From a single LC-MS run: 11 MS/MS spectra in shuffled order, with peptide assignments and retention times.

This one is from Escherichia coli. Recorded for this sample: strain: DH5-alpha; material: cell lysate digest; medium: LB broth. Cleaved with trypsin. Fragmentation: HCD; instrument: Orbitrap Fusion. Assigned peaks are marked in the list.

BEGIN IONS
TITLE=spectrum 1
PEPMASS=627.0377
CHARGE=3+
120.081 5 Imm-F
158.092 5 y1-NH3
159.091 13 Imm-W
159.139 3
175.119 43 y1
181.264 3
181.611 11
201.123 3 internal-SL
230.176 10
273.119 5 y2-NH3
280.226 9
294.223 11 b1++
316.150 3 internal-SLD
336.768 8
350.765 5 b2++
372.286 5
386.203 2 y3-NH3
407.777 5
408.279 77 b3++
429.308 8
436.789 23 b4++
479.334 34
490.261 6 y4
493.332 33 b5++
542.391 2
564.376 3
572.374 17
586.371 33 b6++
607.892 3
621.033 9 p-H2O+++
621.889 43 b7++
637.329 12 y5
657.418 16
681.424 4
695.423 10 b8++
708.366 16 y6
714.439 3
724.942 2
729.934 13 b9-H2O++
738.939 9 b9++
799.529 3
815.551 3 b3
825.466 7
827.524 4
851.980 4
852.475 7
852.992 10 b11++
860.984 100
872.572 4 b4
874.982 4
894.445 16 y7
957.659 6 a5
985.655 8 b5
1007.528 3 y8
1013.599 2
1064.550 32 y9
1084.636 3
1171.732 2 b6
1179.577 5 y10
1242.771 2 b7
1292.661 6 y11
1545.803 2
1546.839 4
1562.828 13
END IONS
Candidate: [+229.1629]-K[+229.1629]LDGLWAFSLDR (prob. 0.99)
tR = 86.6 min

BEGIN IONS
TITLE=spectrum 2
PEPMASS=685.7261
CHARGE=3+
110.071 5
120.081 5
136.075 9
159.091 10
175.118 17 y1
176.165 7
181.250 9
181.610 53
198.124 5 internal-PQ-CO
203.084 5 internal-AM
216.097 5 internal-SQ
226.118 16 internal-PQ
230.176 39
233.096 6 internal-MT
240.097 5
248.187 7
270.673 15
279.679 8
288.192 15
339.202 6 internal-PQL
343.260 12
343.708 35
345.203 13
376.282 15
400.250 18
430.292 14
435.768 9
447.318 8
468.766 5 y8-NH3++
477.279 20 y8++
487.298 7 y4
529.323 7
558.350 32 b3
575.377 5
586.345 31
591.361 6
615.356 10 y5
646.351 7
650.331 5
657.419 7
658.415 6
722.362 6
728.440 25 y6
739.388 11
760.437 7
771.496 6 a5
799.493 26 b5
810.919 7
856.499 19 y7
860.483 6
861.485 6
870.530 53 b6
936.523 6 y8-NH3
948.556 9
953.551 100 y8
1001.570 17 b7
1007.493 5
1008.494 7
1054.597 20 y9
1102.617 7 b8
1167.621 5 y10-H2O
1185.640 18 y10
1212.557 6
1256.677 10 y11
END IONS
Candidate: [+229.1629]-LSQQLAMTPQLQQAIR (prob. 0.99)
tR = 72.6 min

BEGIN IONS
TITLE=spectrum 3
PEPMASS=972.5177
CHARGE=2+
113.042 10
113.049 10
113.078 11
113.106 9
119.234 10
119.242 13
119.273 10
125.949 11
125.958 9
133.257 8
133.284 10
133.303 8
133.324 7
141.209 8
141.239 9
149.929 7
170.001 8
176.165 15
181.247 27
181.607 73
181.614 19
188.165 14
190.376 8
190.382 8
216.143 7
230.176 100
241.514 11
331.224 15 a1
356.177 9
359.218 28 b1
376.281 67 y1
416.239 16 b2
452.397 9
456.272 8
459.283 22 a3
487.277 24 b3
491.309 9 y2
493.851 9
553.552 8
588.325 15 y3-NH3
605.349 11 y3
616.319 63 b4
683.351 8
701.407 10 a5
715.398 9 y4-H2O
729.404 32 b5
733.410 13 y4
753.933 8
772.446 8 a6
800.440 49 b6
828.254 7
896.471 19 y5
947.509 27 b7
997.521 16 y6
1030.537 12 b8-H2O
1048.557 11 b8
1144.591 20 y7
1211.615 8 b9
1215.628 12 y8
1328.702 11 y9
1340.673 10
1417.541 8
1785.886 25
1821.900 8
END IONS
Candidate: [+229.1629]-EGAELAFTYQNDK[+229.1629] (prob. 0.99)
tR = 24.9 min

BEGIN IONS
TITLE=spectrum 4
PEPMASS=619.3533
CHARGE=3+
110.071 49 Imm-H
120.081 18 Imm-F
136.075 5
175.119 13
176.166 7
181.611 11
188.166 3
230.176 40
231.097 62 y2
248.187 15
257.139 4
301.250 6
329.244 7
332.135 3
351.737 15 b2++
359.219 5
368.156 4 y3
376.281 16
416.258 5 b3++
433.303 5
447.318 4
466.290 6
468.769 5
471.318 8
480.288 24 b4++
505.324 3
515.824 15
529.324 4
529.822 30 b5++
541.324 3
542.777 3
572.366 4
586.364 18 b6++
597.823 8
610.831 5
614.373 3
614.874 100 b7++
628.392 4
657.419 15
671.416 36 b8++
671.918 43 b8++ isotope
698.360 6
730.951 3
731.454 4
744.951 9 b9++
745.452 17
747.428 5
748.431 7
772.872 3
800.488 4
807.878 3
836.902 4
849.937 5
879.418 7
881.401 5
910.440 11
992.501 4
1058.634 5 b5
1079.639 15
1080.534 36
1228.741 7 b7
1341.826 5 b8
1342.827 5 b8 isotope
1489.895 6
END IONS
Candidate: [+229.1629]-K[+229.1629]DEQVIGIFHPD (prob. 0.99)
tR = 34.8 min

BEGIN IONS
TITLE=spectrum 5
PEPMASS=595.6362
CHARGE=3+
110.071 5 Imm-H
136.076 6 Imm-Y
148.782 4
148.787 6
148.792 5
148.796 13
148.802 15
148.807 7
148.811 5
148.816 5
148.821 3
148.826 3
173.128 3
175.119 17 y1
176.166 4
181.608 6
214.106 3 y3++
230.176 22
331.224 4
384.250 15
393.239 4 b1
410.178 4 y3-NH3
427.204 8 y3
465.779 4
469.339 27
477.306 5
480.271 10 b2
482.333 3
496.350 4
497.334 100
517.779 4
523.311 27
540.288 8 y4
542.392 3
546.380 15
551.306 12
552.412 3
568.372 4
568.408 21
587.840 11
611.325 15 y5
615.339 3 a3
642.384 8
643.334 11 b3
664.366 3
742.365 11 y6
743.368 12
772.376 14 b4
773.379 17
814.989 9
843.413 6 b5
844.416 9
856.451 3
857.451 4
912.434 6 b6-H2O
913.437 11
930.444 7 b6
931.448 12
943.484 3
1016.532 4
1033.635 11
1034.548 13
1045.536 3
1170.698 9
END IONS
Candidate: [+229.1629]-YSYEASLMALHDR (prob. 0.99)
tR = 21.2 min

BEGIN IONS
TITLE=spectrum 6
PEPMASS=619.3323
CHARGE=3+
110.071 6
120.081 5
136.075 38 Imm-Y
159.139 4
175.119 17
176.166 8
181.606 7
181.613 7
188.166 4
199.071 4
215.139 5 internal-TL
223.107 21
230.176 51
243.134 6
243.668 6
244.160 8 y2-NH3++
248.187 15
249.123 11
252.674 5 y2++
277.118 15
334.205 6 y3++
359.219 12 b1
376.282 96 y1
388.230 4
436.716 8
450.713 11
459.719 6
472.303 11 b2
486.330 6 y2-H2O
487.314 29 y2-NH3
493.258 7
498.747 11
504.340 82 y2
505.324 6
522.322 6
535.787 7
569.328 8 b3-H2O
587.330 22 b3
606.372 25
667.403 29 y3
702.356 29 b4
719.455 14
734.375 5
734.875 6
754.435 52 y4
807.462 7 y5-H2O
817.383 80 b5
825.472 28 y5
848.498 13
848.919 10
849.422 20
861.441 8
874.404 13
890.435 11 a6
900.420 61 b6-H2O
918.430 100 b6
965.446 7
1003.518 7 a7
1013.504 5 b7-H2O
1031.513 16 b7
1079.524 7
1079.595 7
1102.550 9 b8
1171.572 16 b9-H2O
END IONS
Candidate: [+229.1629]-ELDDDTLASYQK[+229.1629] (prob. 0.99)
tR = 19.6 min

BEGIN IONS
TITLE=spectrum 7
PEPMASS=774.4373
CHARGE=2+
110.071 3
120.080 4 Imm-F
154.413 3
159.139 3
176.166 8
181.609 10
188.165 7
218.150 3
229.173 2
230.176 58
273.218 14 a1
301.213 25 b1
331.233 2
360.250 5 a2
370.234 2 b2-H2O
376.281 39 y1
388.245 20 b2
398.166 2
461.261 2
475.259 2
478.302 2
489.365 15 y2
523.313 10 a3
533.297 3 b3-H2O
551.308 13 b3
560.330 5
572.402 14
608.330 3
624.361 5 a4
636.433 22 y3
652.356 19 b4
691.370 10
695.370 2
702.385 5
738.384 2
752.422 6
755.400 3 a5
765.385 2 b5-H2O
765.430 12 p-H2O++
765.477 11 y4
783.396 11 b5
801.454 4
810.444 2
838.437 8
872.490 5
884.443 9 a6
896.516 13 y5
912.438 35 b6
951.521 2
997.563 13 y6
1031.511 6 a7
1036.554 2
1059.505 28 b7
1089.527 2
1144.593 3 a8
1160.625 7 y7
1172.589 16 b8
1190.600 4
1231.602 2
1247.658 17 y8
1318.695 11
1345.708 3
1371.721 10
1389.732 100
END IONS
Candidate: [+229.1629]-ASYTMEFLK[+229.1629] (prob. 0.99)
tR = 55.6 min

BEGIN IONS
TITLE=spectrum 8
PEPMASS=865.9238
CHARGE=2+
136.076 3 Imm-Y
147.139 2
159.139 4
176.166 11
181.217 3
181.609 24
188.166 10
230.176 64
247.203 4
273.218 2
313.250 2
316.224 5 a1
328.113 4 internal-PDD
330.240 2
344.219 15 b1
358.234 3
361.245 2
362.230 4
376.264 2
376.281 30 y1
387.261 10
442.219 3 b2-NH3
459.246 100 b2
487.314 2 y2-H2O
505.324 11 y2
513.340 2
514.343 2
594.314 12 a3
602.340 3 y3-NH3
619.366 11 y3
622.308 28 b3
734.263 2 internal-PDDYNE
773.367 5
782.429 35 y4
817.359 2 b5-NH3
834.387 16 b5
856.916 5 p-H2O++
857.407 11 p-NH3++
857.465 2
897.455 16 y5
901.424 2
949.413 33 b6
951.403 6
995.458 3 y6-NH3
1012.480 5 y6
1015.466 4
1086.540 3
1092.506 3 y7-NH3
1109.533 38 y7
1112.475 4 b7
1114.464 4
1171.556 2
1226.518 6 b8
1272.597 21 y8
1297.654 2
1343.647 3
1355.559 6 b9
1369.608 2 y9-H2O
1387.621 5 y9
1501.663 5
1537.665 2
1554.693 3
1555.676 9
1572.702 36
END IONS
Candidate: [+229.1629]-NDYPDDYNEK[+229.1629] (prob. 0.99)
tR = 5.8 min

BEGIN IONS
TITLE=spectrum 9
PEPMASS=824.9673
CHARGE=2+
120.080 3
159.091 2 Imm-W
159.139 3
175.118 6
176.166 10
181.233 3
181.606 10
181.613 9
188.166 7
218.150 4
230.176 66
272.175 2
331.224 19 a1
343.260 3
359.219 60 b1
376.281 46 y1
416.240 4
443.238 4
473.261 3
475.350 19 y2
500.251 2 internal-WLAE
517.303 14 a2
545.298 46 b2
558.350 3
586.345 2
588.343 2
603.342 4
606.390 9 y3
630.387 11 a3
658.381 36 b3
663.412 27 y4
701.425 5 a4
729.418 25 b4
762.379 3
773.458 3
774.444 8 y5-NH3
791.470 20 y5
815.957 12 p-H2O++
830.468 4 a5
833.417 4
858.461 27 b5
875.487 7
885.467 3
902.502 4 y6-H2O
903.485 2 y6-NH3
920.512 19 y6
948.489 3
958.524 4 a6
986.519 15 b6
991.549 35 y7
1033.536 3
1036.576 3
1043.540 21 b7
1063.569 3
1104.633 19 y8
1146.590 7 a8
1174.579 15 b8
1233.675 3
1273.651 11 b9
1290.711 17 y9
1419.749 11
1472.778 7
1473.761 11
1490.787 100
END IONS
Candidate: [+229.1629]-EWLAEQGMVK[+229.1629] (prob. 0.99)
tR = 40.6 min

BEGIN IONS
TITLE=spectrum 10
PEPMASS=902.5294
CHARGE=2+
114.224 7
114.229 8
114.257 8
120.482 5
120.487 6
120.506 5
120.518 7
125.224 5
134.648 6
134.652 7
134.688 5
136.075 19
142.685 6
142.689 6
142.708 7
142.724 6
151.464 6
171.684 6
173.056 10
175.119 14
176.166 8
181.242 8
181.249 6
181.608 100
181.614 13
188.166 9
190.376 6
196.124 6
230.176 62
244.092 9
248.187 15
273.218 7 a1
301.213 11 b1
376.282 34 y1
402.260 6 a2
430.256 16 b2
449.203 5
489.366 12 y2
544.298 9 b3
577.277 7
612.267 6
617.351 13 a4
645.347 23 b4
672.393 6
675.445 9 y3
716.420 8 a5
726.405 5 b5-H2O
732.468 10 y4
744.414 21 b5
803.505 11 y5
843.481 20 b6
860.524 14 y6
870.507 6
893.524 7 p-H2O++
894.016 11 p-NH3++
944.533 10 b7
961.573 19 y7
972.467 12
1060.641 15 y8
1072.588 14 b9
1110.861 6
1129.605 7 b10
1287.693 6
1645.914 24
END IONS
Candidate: [+229.1629]-AENTVVTGAGWLK[+229.1629] (prob. 0.99)
tR = 51.0 min

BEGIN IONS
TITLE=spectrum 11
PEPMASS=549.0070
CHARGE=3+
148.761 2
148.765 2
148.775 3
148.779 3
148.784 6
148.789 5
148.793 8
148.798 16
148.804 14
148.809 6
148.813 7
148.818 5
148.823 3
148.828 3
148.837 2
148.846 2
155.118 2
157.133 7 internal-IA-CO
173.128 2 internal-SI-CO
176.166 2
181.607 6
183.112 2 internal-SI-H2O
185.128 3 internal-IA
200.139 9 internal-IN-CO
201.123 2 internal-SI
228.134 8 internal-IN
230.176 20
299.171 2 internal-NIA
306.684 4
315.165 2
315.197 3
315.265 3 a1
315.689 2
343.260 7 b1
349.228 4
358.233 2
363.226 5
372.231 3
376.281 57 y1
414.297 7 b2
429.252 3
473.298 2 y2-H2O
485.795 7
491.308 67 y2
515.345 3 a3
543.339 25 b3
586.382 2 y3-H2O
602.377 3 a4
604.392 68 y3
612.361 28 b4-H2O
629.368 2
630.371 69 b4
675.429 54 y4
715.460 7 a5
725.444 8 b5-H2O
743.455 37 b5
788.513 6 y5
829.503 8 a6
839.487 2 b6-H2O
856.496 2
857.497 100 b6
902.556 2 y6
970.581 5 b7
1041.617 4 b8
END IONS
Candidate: [+229.1629]-IAESINIALDK[+229.1629] (prob. 0.99)
tR = 85.2 min